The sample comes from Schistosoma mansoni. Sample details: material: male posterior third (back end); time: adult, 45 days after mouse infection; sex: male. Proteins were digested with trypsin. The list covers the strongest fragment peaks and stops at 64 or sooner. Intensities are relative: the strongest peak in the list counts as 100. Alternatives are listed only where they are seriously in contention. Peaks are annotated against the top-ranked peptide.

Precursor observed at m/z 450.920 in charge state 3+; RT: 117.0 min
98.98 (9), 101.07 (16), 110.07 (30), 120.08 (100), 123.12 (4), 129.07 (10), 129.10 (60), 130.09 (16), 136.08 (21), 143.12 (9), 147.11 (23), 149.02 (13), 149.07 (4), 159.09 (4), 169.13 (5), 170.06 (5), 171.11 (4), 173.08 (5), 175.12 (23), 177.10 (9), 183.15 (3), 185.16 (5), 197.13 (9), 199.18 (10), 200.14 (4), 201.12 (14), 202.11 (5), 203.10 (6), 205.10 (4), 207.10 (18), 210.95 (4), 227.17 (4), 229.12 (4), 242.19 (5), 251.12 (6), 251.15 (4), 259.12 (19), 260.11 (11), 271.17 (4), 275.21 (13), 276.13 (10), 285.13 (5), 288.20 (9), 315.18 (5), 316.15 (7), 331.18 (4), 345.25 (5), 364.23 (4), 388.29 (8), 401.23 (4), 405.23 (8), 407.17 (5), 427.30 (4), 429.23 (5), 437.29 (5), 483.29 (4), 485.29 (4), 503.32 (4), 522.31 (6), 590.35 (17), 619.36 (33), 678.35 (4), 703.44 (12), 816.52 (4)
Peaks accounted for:
mz,ion
147.11,y1
275.21,y2
388.29,y3
503.32,y4
590.35,y5
703.44,y6
816.52,y7
129.07,b2
276.13,b3
407.17,b4
129.10,y1-H2O
130.09,y1-NH3
101.07,a2
316.15,ISD internal
429.23,IISD internal
120.08,imm F
Top candidate: AGFMQIISDIKK
Estimated confidence: 99%
Chemical formula: C61H103N15O17S
Intensity explained: 44%
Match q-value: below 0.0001
Precursor neutral mass: 1349.738 Da